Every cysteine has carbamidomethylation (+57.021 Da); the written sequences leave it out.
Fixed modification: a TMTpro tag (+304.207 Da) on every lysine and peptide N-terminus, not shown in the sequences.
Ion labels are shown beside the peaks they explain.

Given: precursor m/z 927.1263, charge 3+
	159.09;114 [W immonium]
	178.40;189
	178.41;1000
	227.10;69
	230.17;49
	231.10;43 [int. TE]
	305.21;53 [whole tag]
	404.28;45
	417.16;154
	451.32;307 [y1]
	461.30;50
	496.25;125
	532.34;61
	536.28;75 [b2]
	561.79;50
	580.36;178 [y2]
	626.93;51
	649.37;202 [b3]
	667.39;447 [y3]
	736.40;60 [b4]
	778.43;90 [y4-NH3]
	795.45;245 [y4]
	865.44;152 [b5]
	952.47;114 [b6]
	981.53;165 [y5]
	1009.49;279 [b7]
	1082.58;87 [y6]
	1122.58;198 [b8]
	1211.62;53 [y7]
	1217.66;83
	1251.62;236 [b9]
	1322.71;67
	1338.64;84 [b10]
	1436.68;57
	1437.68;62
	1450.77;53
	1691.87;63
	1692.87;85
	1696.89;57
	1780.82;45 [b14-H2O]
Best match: CALSESGLESTEETWQSEK [very strong, 99%]
Molecular formula: C105[13C]14H189N25[15N]4O44S
Protein match: Folliculin-interacting protein 1 (FNIP1, Q8TF40)
Residues: 692-710
Species: Homo sapiens
Measured neutral mass: 2778.357 Da

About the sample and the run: Organism(s): Homo sapiens. The peptides come from proteins digested with trypsin. Acquisition details: instrument Orbitrap Fusion Lumos, fragmentation HCD.